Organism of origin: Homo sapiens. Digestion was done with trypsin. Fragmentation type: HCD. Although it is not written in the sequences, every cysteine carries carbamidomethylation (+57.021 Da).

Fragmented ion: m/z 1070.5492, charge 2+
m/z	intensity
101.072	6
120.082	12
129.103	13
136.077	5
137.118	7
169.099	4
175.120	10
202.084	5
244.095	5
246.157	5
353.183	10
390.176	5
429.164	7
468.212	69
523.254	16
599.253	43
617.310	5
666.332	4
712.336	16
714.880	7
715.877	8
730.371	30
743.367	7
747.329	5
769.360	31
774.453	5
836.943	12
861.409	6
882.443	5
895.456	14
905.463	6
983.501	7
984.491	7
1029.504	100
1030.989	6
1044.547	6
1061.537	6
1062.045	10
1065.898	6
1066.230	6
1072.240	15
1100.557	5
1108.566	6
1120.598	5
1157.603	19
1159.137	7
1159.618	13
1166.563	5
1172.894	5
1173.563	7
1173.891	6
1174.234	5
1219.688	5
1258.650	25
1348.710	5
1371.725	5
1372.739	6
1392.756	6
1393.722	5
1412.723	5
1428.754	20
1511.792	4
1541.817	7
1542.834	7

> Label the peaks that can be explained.
m/z 175.12: y1 +R
m/z 246.16: y2 +A
m/z 730.37: y6
m/z 861.41: y7 +M
m/z 1029.50: y9 +PA
m/z 1157.60: y10 +K
m/z 1258.65: y11 +T
m/z 1371.73: y12 +L
m/z 1428.75: y13 +G
m/z 714.88: y13^2+
m/z 836.94: y15^2+ +ML
m/z 353.18: b3 +(pyro)-QIQ
m/z 468.21: b4 +D
m/z 599.25: b5 +M
m/z 712.34: b6 +L
m/z 769.36: b7 +G
m/z 882.44: b8 +L
m/z 983.50: b9 +T
m/z 1061.54: parent-H2O^2+
m/z 169.10: internal PA
m/z 244.10: internal QD
m/z 101.07: imm Q
m/z 1062.05: parent-H2O^2+ isotope
m/z 1372.74: y12 isotope

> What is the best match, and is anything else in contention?
1. (pyro)-QIQDMLGLTKPAMPMQQAR, 0.99

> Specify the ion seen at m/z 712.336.
m/z 712.336: b6, the first 6 residues (QIQDML), charge 1+.